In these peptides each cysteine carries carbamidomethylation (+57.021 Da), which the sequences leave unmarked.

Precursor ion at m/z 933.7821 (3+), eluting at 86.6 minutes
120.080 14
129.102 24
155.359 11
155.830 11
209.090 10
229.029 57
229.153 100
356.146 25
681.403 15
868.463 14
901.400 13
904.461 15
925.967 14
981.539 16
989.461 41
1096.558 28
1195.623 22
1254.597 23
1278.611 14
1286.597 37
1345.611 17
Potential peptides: {"KLNFNGEGEPEELM[Oxidation]VDNWRPAQPL": "90%"}
Elemental formula: C123H187N33O40S
Theoretical neutral mass: 2798.3334 Da
Explained intensity: 52%
Cleavages seen: 6 of 23
From protein: Carbonic anhydrase 2 (CA2, P00918)
Location: 227-250
Taxon: Homo sapiens
Order taken from the database: K1-E9, P10-M14, N17-W18, R19-Q22, P23-L24
Peak labels: 229.153 is y(2)+ | 681.403 is y(6)+ | 981.539 is y(8)+ | 1096.558 is y(9)+ | 1195.623 is y(10)+ | 989.461 is b(9)+ | 901.400 is b(16)-NH3++ | 356.146 is int EPE | 120.080 is immonium F

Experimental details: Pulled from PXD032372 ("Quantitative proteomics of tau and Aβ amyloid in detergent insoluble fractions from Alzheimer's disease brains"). Organism of origin: Homo sapiens. Recorded for this sample: material: frontal cortex; clinical group: Alzheimer's disease. The protease used was Lys-N. The spectra come from Orbitrap Eclipse, and fragmentation was by HCD.